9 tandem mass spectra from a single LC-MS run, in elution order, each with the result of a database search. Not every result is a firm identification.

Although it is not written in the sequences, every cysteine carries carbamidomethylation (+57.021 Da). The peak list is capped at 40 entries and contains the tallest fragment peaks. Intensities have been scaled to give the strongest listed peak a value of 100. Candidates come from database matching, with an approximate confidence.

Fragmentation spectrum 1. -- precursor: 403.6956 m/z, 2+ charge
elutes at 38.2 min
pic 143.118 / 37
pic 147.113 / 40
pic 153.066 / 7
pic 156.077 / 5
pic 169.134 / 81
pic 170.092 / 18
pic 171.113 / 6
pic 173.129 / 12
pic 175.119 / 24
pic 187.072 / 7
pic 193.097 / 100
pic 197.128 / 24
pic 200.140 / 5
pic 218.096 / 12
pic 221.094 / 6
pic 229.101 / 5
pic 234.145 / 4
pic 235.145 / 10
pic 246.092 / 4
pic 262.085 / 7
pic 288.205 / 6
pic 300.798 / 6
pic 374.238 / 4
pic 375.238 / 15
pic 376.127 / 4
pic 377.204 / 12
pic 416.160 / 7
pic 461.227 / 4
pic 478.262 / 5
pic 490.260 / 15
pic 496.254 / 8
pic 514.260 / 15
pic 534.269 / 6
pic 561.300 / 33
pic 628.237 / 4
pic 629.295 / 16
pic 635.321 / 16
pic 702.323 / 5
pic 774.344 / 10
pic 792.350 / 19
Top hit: NMADSIR [99%]
Modified residues: none
Elemental formula: C31H55N11O12S
Theoretical neutral mass: 805.3752 Da
Cleavages seen: 5 of 6
Assigned peaks:
pic 143.118 / 37 "?"
pic 147.113 / 40 "?"
pic 153.066 / 7 "?"
pic 156.077 / 5 "?"
pic 169.134 / 81 "?"
pic 170.092 / 18 "?"
pic 171.113 / 6 "?"
pic 173.129 / 12 "?"
pic 175.119 / 24 "y1"
pic 187.072 / 7 "?"
pic 193.097 / 100 "?"
pic 197.128 / 24 "?"
pic 200.140 / 5 "?"
pic 218.096 / 12 "a2"
pic 221.094 / 6 "?"
pic 229.101 / 5 "?"
pic 234.145 / 4 "?"
pic 235.145 / 10 "?"
pic 246.092 / 4 "b2"
pic 262.085 / 7 "?"
pic 288.205 / 6 "y2"
pic 300.798 / 6 "?"
pic 374.238 / 4 "?"
pic 375.238 / 15 "y3"
pic 376.127 / 4 "?"
pic 377.204 / 12 "?"
pic 416.160 / 7 "?"
pic 461.227 / 4 "?"
pic 478.262 / 5 "?"
pic 490.260 / 15 "y4"
pic 496.254 / 8 "?"
pic 514.260 / 15 "?"
pic 534.269 / 6 "?"
pic 561.300 / 33 "y5"
pic 628.237 / 4 "?"
pic 629.295 / 16 "?"
pic 635.321 / 16 "?"
pic 702.323 / 5 "?"
pic 774.344 / 10 "?"
pic 792.350 / 19 "?"

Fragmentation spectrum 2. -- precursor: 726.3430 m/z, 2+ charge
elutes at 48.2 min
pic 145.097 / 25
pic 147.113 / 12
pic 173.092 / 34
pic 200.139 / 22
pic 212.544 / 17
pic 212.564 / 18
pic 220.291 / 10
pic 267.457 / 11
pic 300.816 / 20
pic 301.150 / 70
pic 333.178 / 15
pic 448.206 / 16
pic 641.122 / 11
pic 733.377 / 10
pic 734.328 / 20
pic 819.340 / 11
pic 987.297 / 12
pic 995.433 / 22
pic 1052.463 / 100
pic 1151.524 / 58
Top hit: TAQVGGGFTGQDADK [99%]
Modified residues: none
Elemental formula: C60H94N18O24
Theoretical neutral mass: 1450.6688 Da
Cleavages seen: 8 of 14
Assigned peaks:
pic 145.097 / 25 "a2"
pic 147.113 / 12 "y1"
pic 173.092 / 34 "b2"
pic 200.139 / 22 "?"
pic 212.544 / 17 "?"
pic 212.564 / 18 "?"
pic 220.291 / 10 "?"
pic 267.457 / 11 "?"
pic 300.816 / 20 "?"
pic 301.150 / 70 "b3"
pic 333.178 / 15 "y3"
pic 448.206 / 16 "y4"
pic 641.122 / 11 "?"
pic 733.377 / 10 "?"
pic 734.328 / 20 "y7"
pic 819.340 / 11 "?"
pic 987.297 / 12 "?"
pic 995.433 / 22 "y10"
pic 1052.463 / 100 "y11"
pic 1151.524 / 58 "y12"

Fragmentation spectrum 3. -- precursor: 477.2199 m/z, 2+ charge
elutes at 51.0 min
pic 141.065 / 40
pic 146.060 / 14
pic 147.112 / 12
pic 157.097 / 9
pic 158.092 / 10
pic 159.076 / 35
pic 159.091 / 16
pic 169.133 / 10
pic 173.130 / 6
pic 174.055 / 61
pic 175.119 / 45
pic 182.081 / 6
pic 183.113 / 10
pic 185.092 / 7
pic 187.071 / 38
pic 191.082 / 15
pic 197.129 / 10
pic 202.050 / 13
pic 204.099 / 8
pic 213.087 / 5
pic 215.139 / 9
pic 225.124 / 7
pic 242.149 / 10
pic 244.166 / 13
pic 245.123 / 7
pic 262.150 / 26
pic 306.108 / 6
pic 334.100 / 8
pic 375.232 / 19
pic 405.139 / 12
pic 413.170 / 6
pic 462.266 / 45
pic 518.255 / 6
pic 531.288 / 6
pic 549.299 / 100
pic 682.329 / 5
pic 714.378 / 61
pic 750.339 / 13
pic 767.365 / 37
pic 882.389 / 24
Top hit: ASDMVSTSR [90%]
Modified residues: none
Elemental formula: C36H64N12O16S
Theoretical neutral mass: 952.4284 Da
Cleavages seen: 5 of 8
Assigned peaks:
pic 141.065 / 40 "b2-H2O"
pic 146.060 / 14 "?"
pic 147.112 / 12 "?"
pic 157.097 / 9 "?"
pic 158.092 / 10 "y1-NH3"
pic 159.076 / 35 "b2"
pic 159.091 / 16 "?"
pic 169.133 / 10 "?"
pic 173.130 / 6 "?"
pic 174.055 / 61 "?"
pic 175.119 / 45 "y1"
pic 182.081 / 6 "?"
pic 183.113 / 10 "?"
pic 185.092 / 7 "?"
pic 187.071 / 38 "?"
pic 191.082 / 15 "?"
pic 197.129 / 10 "?"
pic 202.050 / 13 "?"
pic 204.099 / 8 "?"
pic 213.087 / 5 "?"
pic 215.139 / 9 "?"
pic 225.124 / 7 "?"
pic 242.149 / 10 "?"
pic 244.166 / 13 "?"
pic 245.123 / 7 "y2-NH3"
pic 262.150 / 26 "y2"
pic 306.108 / 6 "?"
pic 334.100 / 8 "?"
pic 375.232 / 19 "?"
pic 405.139 / 12 "b4"
pic 413.170 / 6 "?"
pic 462.266 / 45 "?"
pic 518.255 / 6 "?"
pic 531.288 / 6 "y5-H2O"
pic 549.299 / 100 "y5"
pic 682.329 / 5 "?"
pic 714.378 / 61 "?"
pic 750.339 / 13 "?"
pic 767.365 / 37 "?"
pic 882.389 / 24 "y8"

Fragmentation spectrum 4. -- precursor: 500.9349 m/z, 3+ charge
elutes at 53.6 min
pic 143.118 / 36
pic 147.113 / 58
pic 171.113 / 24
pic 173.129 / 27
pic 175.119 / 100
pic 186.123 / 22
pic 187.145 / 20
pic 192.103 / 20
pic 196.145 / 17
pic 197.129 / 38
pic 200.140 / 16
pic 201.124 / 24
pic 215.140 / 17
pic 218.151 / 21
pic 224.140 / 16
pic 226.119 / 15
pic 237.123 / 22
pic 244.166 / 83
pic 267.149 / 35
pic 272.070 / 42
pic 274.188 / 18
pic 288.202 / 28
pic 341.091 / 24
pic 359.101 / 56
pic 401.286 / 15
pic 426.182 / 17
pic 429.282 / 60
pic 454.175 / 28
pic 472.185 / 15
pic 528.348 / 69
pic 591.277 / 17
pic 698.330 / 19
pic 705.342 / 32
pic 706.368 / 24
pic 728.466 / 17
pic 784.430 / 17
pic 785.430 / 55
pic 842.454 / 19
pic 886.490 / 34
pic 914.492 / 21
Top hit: QLLAEGNKEELEK [60%]
Assigned peaks:
pic 143.118 / 36 "?"
pic 147.113 / 58 "y1"
pic 171.113 / 24 "?"
pic 173.129 / 27 "?"
pic 175.119 / 100 "?"
pic 186.123 / 22 "?"
pic 187.145 / 20 "?"
pic 192.103 / 20 "?"
pic 196.145 / 17 "?"
pic 197.129 / 38 "?"
pic 200.140 / 16 "?"
pic 201.124 / 24 "?"
pic 215.140 / 17 "?"
pic 218.151 / 21 "?"
pic 224.140 / 16 "b2-H2O"
pic 226.119 / 15 "?"
pic 237.123 / 22 "?"
pic 244.166 / 83 "?"
pic 267.149 / 35 "?"
pic 272.070 / 42 "?"
pic 274.188 / 18 "?"
pic 288.202 / 28 "?"
pic 341.091 / 24 "?"
pic 359.101 / 56 "?"
pic 401.286 / 15 "?"
pic 426.182 / 17 "?"
pic 429.282 / 60 "?"
pic 454.175 / 28 "?"
pic 472.185 / 15 "?"
pic 528.348 / 69 "?"
pic 591.277 / 17 "?"
pic 698.330 / 19 "?"
pic 705.342 / 32 "?"
pic 706.368 / 24 "?"
pic 728.466 / 17 "?"
pic 784.430 / 17 "?"
pic 785.430 / 55 "?"
pic 842.454 / 19 "?"
pic 886.490 / 34 "?"
pic 914.492 / 21 "?"

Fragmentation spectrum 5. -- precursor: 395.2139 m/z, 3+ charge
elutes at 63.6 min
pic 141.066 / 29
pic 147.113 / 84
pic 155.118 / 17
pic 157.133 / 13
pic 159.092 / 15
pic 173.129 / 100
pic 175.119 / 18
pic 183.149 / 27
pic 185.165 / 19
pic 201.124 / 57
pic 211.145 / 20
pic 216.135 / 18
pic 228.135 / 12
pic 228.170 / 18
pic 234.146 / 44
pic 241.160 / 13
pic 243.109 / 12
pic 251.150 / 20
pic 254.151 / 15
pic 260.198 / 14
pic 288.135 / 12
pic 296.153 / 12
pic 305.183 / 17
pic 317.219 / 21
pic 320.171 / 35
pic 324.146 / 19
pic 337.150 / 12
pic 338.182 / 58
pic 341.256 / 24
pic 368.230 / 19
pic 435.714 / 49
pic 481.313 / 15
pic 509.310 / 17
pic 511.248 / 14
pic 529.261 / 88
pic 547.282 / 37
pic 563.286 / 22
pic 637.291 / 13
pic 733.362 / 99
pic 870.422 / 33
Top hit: ISLHWNQASK [99%]
Modified residues: none
Elemental formula: C53H82N16O15
Theoretical neutral mass: 1182.6146 Da
Cleavages seen: 7 of 9
Assigned peaks:
pic 141.066 / 29 "?"
pic 147.113 / 84 "y1"
pic 155.118 / 17 "?"
pic 157.133 / 13 "?"
pic 159.092 / 15 "W immonium"
pic 173.129 / 100 "a2"
pic 175.119 / 18 "?"
pic 183.149 / 27 "?"
pic 185.165 / 19 "?"
pic 201.124 / 57 "b2"
pic 211.145 / 20 "?"
pic 216.135 / 18 "y2-H2O"
pic 228.135 / 12 "?"
pic 228.170 / 18 "?"
pic 234.146 / 44 "y2"
pic 241.160 / 13 "?"
pic 243.109 / 12 "int(NQ)"
pic 251.150 / 20 "int(LH)"
pic 254.151 / 15 "?"
pic 260.198 / 14 "?"
pic 288.135 / 12 "?"
pic 296.153 / 12 "int(HW-CO)"
pic 305.183 / 17 "y3"
pic 317.219 / 21 "?"
pic 320.171 / 35 "int(SLH-H2O)"
pic 324.146 / 19 "int(HW)"
pic 337.150 / 12 "?"
pic 338.182 / 58 "int(SLH)"
pic 341.256 / 24 "?"
pic 368.230 / 19 "?"
pic 435.714 / 49 "y7²⁺"
pic 481.313 / 15 "?"
pic 509.310 / 17 "?"
pic 511.248 / 14 "?"
pic 529.261 / 88 "?"
pic 547.282 / 37 "y5"
pic 563.286 / 22 "?"
pic 637.291 / 13 "?"
pic 733.362 / 99 "y6"
pic 870.422 / 33 "y7"

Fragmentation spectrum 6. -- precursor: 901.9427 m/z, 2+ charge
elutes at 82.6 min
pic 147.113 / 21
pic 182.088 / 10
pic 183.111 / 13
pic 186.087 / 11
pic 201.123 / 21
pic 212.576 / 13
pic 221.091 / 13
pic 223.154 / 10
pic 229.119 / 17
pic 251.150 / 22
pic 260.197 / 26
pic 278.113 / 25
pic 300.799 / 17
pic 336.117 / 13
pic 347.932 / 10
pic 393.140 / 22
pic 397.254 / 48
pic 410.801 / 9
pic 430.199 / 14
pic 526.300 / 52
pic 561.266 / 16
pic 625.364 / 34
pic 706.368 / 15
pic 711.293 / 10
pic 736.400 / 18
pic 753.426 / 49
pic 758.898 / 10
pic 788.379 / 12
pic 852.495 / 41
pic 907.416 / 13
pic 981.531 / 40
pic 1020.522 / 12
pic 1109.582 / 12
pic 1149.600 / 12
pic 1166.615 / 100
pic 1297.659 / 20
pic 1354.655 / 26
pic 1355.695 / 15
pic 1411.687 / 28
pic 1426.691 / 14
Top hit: LDYGGMGQEVQVEHIK [99%]
Modified residues: none
Elemental formula: C78H123N21O26S
Theoretical neutral mass: 1801.8669 Da
Cleavages seen: 14 of 15
Assigned peaks:
pic 147.113 / 21 "y1"
pic 182.088 / 10 "?"
pic 183.111 / 13 "?"
pic 186.087 / 11 "int(GQ)"
pic 201.123 / 21 "a2"
pic 212.576 / 13 "?"
pic 221.091 / 13 "int(YG)"
pic 223.154 / 10 "int(HI-CO)"
pic 229.119 / 17 "b2"
pic 251.150 / 22 "int(HI)"
pic 260.197 / 26 "y2"
pic 278.113 / 25 "int(YGG)"
pic 300.799 / 17 "?"
pic 336.117 / 13 "int(DYG)"
pic 347.932 / 10 "?"
pic 393.140 / 22 "int(DYGG)"
pic 397.254 / 48 "y3"
pic 410.801 / 9 "?"
pic 430.199 / 14 "?"
pic 526.300 / 52 "y4"
pic 561.266 / 16 "?"
pic 625.364 / 34 "y5"
pic 706.368 / 15 "y13²⁺"
pic 711.293 / 10 "?"
pic 736.400 / 18 "y6-NH3"
pic 753.426 / 49 "y6"
pic 758.898 / 10 "?"
pic 788.379 / 12 "?"
pic 852.495 / 41 "y7"
pic 907.416 / 13 "?"
pic 981.531 / 40 "y8"
pic 1020.522 / 12 "?"
pic 1109.582 / 12 "y9"
pic 1149.600 / 12 "y10-NH3"
pic 1166.615 / 100 "y10"
pic 1297.659 / 20 "y11"
pic 1354.655 / 26 "y12"
pic 1355.695 / 15 "?"
pic 1411.687 / 28 "y13"
pic 1426.691 / 14 "?"

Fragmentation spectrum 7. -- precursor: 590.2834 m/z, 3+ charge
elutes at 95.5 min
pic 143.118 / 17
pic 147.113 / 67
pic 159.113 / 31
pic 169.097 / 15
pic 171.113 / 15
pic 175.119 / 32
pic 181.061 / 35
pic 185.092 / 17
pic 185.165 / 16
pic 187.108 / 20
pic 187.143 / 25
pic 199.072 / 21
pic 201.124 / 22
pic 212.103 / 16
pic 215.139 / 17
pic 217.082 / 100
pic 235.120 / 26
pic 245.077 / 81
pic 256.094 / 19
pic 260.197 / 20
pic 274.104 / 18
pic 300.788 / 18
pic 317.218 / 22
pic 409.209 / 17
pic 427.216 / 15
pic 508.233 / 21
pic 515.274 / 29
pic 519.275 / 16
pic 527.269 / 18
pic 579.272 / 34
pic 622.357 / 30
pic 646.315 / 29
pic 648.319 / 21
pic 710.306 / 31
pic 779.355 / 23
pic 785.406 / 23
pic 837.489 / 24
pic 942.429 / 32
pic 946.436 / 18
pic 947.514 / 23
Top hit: LSEKETEELMAWM[+15.9949]R [90%]
Modified residues: oxidation on M13
Elemental formula: C75H121N19O26S2
Theoretical neutral mass: 1767.8172 Da
Cleavages seen: 6 of 13
Assigned peaks:
pic 143.118 / 17 "?"
pic 147.113 / 67 "?"
pic 159.113 / 31 "?"
pic 169.097 / 15 "?"
pic 171.113 / 15 "?"
pic 175.119 / 32 "y1"
pic 181.061 / 35 "?"
pic 185.092 / 17 "?"
pic 185.165 / 16 "?"
pic 187.108 / 20 "?"
pic 187.143 / 25 "?"
pic 199.072 / 21 "?"
pic 201.124 / 22 "b2"
pic 212.103 / 16 "?"
pic 215.139 / 17 "?"
pic 217.082 / 100 "?"
pic 235.120 / 26 "?"
pic 245.077 / 81 "?"
pic 256.094 / 19 "?"
pic 260.197 / 20 "?"
pic 274.104 / 18 "?"
pic 300.788 / 18 "?"
pic 317.218 / 22 "?"
pic 409.209 / 17 "?"
pic 427.216 / 15 "?"
pic 508.233 / 21 "y3"
pic 515.274 / 29 "y4-CH4SO"
pic 519.275 / 16 "?"
pic 527.269 / 18 "?"
pic 579.272 / 34 "y4"
pic 622.357 / 30 "?"
pic 646.315 / 29 "y5-CH4SO"
pic 648.319 / 21 "?"
pic 710.306 / 31 "y5"
pic 779.355 / 23 "?"
pic 785.406 / 23 "?"
pic 837.489 / 24 "?"
pic 942.429 / 32 "?"
pic 946.436 / 18 "b8"
pic 947.514 / 23 "?"

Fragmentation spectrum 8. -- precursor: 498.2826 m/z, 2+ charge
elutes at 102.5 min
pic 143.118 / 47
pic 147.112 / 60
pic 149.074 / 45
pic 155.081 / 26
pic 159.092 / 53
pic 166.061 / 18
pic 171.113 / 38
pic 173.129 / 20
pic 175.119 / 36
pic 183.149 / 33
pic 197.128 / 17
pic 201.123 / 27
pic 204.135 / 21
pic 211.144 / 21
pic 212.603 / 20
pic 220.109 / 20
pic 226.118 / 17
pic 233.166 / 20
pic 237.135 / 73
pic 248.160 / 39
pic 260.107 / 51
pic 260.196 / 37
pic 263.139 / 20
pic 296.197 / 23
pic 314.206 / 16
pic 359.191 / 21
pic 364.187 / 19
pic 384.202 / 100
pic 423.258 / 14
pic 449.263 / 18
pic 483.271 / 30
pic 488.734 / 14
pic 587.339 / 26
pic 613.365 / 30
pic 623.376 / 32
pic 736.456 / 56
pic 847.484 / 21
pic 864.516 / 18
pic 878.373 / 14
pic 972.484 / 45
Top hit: MQLSLYIK [99%]
Modified residues: none
Elemental formula: C46H78N10O12S
Theoretical neutral mass: 994.5521 Da
Cleavages seen: 6 of 7
Assigned peaks:
pic 143.118 / 47 "?"
pic 147.112 / 60 "y1"
pic 149.074 / 45 "?"
pic 155.081 / 26 "?"
pic 159.092 / 53 "?"
pic 166.061 / 18 "?"
pic 171.113 / 38 "?"
pic 173.129 / 20 "?"
pic 175.119 / 36 "?"
pic 183.149 / 33 "?"
pic 197.128 / 17 "?"
pic 201.123 / 27 "?"
pic 204.135 / 21 "?"
pic 211.144 / 21 "?"
pic 212.603 / 20 "?"
pic 220.109 / 20 "?"
pic 226.118 / 17 "?"
pic 233.166 / 20 "?"
pic 237.135 / 73 "?"
pic 248.160 / 39 "?"
pic 260.107 / 51 "b2"
pic 260.196 / 37 "y2"
pic 263.139 / 20 "?"
pic 296.197 / 23 "int(LSL-H2O)"
pic 314.206 / 16 "int(LSL)"
pic 359.191 / 21 "?"
pic 364.187 / 19 "int(SLY)"
pic 384.202 / 100 "?"
pic 423.258 / 14 "y3"
pic 449.263 / 18 "?"
pic 483.271 / 30 "?"
pic 488.734 / 14 "?"
pic 587.339 / 26 "?"
pic 613.365 / 30 "?"
pic 623.376 / 32 "y5"
pic 736.456 / 56 "y6"
pic 847.484 / 21 "y7-NH3"
pic 864.516 / 18 "y7"
pic 878.373 / 14 "?"
pic 972.484 / 45 "?"

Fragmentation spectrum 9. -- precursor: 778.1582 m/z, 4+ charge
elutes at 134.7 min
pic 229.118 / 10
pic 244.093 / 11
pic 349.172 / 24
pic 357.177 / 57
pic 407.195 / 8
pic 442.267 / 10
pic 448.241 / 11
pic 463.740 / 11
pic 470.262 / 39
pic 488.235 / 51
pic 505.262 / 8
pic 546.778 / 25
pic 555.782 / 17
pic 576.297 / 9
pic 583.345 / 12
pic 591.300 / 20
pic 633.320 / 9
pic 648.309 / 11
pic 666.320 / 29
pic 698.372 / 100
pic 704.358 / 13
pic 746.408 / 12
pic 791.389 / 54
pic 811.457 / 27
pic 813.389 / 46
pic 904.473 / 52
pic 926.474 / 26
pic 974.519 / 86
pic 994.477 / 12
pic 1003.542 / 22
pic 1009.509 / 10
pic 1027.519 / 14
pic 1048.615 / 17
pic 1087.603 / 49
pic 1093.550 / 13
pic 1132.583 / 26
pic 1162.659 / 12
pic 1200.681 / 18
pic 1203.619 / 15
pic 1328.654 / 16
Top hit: KGHFYVFDVLDQDGNIVNPLEIQAHLK [60%]
Assigned peaks:
pic 229.118 / 10 "?"
pic 244.093 / 11 "?"
pic 349.172 / 24 "?"
pic 357.177 / 57 "?"
pic 407.195 / 8 "?"
pic 442.267 / 10 "?"
pic 448.241 / 11 "?"
pic 463.740 / 11 "?"
pic 470.262 / 39 "?"
pic 488.235 / 51 "?"
pic 505.262 / 8 "?"
pic 546.778 / 25 "?"
pic 555.782 / 17 "?"
pic 576.297 / 9 "?"
pic 583.345 / 12 "?"
pic 591.300 / 20 "?"
pic 633.320 / 9 "b5"
pic 648.309 / 11 "?"
pic 666.320 / 29 "?"
pic 698.372 / 100 "?"
pic 704.358 / 13 "?"
pic 746.408 / 12 "?"
pic 791.389 / 54 "?"
pic 811.457 / 27 "?"
pic 813.389 / 46 "?"
pic 904.473 / 52 "?"
pic 926.474 / 26 "?"
pic 974.519 / 86 "?"
pic 994.477 / 12 "b8"
pic 1003.542 / 22 "?"
pic 1009.509 / 10 "?"
pic 1027.519 / 14 "?"
pic 1048.615 / 17 "y9"
pic 1087.603 / 49 "?"
pic 1093.550 / 13 "b9"
pic 1132.583 / 26 "?"
pic 1162.659 / 12 "y10"
pic 1200.681 / 18 "?"
pic 1203.619 / 15 "?"
pic 1328.654 / 16 "?"
Another precursor seems to contribute: LDQLIYIPLPDEK (2+), giving b2 229.12, b3 357.18, b4 470.26, y4 488.24, b5 583.35, y6 698.37, b6 746.41, y7 811.46, y8 974.52, y9 1087.60, y10 1200.68

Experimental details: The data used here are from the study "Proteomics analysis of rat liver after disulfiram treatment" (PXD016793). Source species: Rattus norvegicus. The sample: strain: Sprague-Dawley; material: liver; treatment: none (standard diet alone); dose: 0 mg/kg body weight; medium: standard diet; time: 12 weeks. Proteolysis: trypsin. The spectra come from Q Exactive, and fragmentation was by HCD.